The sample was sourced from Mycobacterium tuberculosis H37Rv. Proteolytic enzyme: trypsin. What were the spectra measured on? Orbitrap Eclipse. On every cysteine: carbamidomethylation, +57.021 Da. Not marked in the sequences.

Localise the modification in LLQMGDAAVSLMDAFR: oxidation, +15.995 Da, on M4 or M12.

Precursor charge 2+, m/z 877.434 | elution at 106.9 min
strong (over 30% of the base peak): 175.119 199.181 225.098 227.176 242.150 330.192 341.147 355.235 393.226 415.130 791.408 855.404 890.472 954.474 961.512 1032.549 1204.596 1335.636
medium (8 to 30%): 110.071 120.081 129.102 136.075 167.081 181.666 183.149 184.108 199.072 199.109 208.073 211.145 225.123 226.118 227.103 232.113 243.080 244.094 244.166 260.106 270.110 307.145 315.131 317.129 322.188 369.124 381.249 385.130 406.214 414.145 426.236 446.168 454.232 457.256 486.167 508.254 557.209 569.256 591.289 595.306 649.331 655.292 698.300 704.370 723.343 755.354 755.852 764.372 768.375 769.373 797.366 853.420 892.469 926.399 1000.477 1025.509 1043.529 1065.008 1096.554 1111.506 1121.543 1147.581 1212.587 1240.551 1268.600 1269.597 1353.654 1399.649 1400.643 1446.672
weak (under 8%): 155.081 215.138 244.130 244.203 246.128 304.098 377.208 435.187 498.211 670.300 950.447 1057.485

Compatible with y7 at 855.404, y8 at 954.474 and y10 at 1096.554: M12. Not compatible: M4. The site turns out to be M12: LLQMGDAAVSLM(+15.99)DAFR.

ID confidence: secure, 99%
Ions assigned: 120.081 F immonium; 175.119 y1; 199.181 a2; 227.176 b2; 242.150 internal-AAV; 244.094 internal-GDA; 304.098 internal-MGD; 315.131 internal-GDAA; 317.129 internal-QMG; 322.188 y2; 355.235 b3; 393.226 y3; 508.254 y4; 591.289 y5-CH4SO; 655.292 y5; 704.370 y6-CH4SO; 755.354 y14-H2O(2+); 755.852 y14-H2O(2+) 13C; 768.375 y6; 791.408 y7-CH4SO; 855.404 y7; 890.472 y8-CH4SO; 954.474 y8; 961.512 y9-CH4SO; 1025.509 y9; 1032.549 y10-CH4SO; 1096.554 y10; 1147.581 y11-CH4SO; 1204.596 y12-CH4SO; 1268.600 y12; 1269.597 y12 13C; 1335.636 y13-CH4SO; 1399.649 y13; 1400.643 y13 13C